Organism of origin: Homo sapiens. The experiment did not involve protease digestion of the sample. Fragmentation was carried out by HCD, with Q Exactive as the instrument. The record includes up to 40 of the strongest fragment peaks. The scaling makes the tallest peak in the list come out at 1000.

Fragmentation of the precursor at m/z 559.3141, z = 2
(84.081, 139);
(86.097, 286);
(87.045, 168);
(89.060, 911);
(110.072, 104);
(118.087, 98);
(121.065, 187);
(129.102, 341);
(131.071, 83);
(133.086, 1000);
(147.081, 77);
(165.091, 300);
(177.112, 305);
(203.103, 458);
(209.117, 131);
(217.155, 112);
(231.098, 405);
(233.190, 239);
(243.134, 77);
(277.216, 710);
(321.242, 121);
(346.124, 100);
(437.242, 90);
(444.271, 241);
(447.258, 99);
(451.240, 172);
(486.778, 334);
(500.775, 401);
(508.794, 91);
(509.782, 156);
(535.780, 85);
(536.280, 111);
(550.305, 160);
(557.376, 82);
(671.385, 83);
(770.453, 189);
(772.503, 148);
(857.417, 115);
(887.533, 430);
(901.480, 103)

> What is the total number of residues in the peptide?
It has 10 residues.

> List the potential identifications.
1. TEDSKRIAVV [near certain]

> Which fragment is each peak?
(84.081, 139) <K-NH3 immonium>;
(86.097, 286) <L/I immonium>;
(87.045, 168) <?>;
(89.060, 911) <?>;
(110.072, 104) <?>;
(118.087, 98) <y1+>;
(121.065, 187) <?>;
(129.102, 341) <?>;
(131.071, 83) <?>;
(133.086, 1000) <?>;
(147.081, 77) <?>;
(165.091, 300) <?>;
(177.112, 305) <?>;
(203.103, 458) <a2+>;
(209.117, 131) <?>;
(217.155, 112) <y2+>;
(231.098, 405) <b2+>;
(233.190, 239) <?>;
(243.134, 77) <?>;
(277.216, 710) <?>;
(321.242, 121) <?>;
(346.124, 100) <b3+>;
(437.242, 90) <?>;
(444.271, 241) <y8++>;
(447.258, 99) <?>;
(451.240, 172) <b8++>;
(486.778, 334) <?>;
(500.775, 401) <b9++>;
(508.794, 91) <y9++>;
(509.782, 156) <?>;
(535.780, 85) <?>;
(536.280, 111) <?>;
(550.305, 160) <precursor-H2O++>;
(557.376, 82) <y5+>;
(671.385, 83) <?>;
(770.453, 189) <?>;
(772.503, 148) <y7+>;
(857.417, 115) <?>;
(887.533, 430) <y8+>;
(901.480, 103) <b8+>

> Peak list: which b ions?
b2, b3, b8 and b9.

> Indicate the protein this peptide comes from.
WD repeat-containing protein 1 (WDR1, O75083), residues 111 to 120.

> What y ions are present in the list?
y1, y2, y5, y7, y8 and y9.